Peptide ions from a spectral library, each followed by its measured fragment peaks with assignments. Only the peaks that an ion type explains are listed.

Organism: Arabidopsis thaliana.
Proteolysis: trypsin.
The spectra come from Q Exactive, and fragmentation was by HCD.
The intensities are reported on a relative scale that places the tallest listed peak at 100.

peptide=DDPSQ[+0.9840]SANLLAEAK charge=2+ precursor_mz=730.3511
102.055=5.82 "imm. E"
129.102=32.59 "y(1)-18"
130.086=11.27 "y(1)-17"
147.113=24.17 "y(1)"
157.097=34.74 "int(PS-28)"
167.081=33.30 "int(PS-18)"
185.092=58.79 "int(PS)"
200.140=10.09 "y(2)-18"
203.066=15.39 "a(2)"
217.081=7.00 "int(SQ[+0.9840])"
218.150=56.05 "y(2)"
228.134=12.07 "int(NL)"
231.061=16.04 "b(2)"
296.124=44.56 "int(PSQ[+0.9840]-18)"
310.101=5.55 "b(3)-18"
314.134=25.83 "int(PSQ[+0.9840])"
328.112=7.34 "b(3)"
329.182=21.30 "y(3)-18"
347.191=19.26 "y(3)"
397.134=10.39 "b(4)-18"
401.168=11.47 "int(PSQ[+0.9840]S)"
415.146=7.25 "b(4)"
418.230=49.17 "y(4)"
526.176=9.61 "b(5)-18"
531.314=28.49 "y(5)"
544.189=7.51 "b(5)"
606.319=17.64 "y(12)-18(2+)"
615.322=100.00 "y(12)(2+)"
644.401=10.63 "y(6)"
758.440=29.76 "y(7)"
829.478=35.40 "y(8)"
916.509=80.37 "y(9)"
1045.550=45.87 "y(10)"
1132.584=55.18 "y(11)"
1229.641=11.72 "y(12)"
Conf.: 0.99

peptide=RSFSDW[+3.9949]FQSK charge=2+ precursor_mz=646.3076
101.071=34.91 "imm. Q"
120.081=100.00 "imm. F"
129.102=88.20 "y(1)-18"
130.086=31.83 "y(1)-17"
147.112=67.50 "y(1)"
159.091=16.87 "imm. W"
198.086=5.47 "int(QS-18)"
216.098=5.78 "int(QS)"
216.133=26.02 "y(2)-18"
234.144=89.85 "y(2)"
276.134=5.43 "int(FQ)"
344.191=18.82 "y(3)-18"
345.176=31.03 "y(3)-17"
362.202=15.44 "y(3)"
478.240=6.31 "b(4)"
509.267=7.07 "y(4)"
593.265=67.01 "b(5)"
637.793=33.53 "precursor-17(2+)"
699.344=6.97 "y(5)"
783.340=33.26 "b(6)"
930.406=30.25 "b(7)"
1030.457=13.16 "y(8)-18"
1058.466=31.10 "b(8)"
Conf.: 0.90